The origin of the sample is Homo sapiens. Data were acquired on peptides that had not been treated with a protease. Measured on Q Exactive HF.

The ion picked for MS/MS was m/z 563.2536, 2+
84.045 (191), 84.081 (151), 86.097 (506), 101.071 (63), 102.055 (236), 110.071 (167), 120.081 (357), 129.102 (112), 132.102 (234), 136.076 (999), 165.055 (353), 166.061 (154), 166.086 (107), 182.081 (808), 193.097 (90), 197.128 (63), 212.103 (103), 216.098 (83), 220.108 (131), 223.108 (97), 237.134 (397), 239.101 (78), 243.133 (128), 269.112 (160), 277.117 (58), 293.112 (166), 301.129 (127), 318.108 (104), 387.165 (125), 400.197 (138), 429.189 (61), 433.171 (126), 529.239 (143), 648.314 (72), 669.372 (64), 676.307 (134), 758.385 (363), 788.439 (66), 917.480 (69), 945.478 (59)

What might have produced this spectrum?
* VHYEFPNGY: 0.99

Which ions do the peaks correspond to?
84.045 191 imm E-H2O
84.081 151 ?
86.097 506 ?
101.071 63 ?
102.055 236 imm E
110.071 167 imm H
120.081 357 imm F
129.102 112 ?
132.102 234 ?
136.076 999 imm Y
165.055 353 ?
166.061 154 ?
166.086 107 ?
182.081 808 y1
193.097 90 ?
197.128 63 ?
212.103 103 PN internal
216.098 83 ?
220.108 131 ?
223.108 97 ?
237.134 397 b2
239.101 78 y2
243.133 128 ?
269.112 160 ?
277.117 58 EF internal
293.112 166 YE internal
301.129 127 HY internal
318.108 104 ?
387.165 125 ?
400.197 138 b3
429.189 61 ?
433.171 126 y4-NH3
529.239 143 b4
648.314 72 a5
669.372 64 ?
676.307 134 b5
758.385 363 ?
788.439 66 ?
917.480 69 ?
945.478 59 ?

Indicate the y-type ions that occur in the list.
y1 and y2.

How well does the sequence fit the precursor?
The calculated m/z is 563.2536, so the error is -0.1 ppm.

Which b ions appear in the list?
b2, b3, b4 and b5.